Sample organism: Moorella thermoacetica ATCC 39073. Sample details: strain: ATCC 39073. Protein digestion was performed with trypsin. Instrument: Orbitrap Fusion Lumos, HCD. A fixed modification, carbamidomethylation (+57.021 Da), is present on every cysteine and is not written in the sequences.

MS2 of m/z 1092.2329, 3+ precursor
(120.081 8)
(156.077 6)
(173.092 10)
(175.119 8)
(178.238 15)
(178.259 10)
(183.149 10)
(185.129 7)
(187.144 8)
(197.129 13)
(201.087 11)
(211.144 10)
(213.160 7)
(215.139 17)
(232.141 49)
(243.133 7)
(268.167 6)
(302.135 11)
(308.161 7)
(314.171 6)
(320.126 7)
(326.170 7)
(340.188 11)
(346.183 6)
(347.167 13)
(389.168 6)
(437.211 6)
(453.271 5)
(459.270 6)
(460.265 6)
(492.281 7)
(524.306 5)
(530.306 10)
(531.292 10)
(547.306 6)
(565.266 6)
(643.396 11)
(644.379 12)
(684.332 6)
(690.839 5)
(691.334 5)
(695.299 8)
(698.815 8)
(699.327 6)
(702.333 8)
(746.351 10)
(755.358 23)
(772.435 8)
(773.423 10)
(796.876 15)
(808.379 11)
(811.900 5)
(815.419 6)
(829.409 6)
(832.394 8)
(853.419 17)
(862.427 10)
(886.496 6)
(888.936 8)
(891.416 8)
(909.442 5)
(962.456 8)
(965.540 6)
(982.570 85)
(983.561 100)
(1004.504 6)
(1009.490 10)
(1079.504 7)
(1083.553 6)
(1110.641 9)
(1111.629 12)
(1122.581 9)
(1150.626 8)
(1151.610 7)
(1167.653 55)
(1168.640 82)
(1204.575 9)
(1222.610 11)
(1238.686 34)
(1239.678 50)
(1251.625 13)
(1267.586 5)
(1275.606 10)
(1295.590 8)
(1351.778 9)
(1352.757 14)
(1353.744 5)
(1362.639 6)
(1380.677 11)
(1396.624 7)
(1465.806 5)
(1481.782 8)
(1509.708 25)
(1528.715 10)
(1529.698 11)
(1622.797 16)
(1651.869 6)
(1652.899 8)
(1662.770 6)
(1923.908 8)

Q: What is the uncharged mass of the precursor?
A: 3273.677 Da = 3 × (m/z − 1.00728).

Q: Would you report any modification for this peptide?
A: No, none to report.

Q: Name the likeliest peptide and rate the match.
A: ITSEAAEIGHLEEELTAEIAGQPLELALNGR
Estimated probability: 99%
Other contenders: none

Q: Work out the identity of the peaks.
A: y1 (175.119); y2 (232.141); y3 (346.183); y4 (459.270); y5 (530.306); y6 (643.396); y7 (772.435); y9 (982.570); y10 (1110.641); y11 (1167.653); y12 (1238.686); y13 (1351.778); y16 (1652.899); b2 (215.139); b7 (702.333); b8 (815.419); b10 (1009.490); b11 (1122.581); b12 (1251.625); b13 (1380.677); b13++ (690.839); b14 (1509.708); b14++ (755.358); b15 (1622.797); b15++ (811.900); b16++ (862.427); b18 (1923.908); b18++ (962.456); y9-NH3 (965.540); y10-NH3++ (547.306); y11-NH3 (1150.626); b2-H2O (197.129); b14-H2O++ (746.351); b16-H2O++ (853.419); b17-H2O++ (888.936); a2 (187.144); internal TA (173.092); internal PL-CO (183.149); internal IA (185.129); internal EA (201.087); internal PL (211.144); internal EI (243.133); internal TAE (302.135); internal AEI (314.171); internal PLE (340.188); internal TSEA (389.168); internal PLEL (453.271); internal PLELA (524.306); b13++ iso1 (691.334)

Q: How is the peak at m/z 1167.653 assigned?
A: The peak at m/z 1167.653 comes from y11, that is, the last 11 residues (GQPLELALNGR), charge 1+.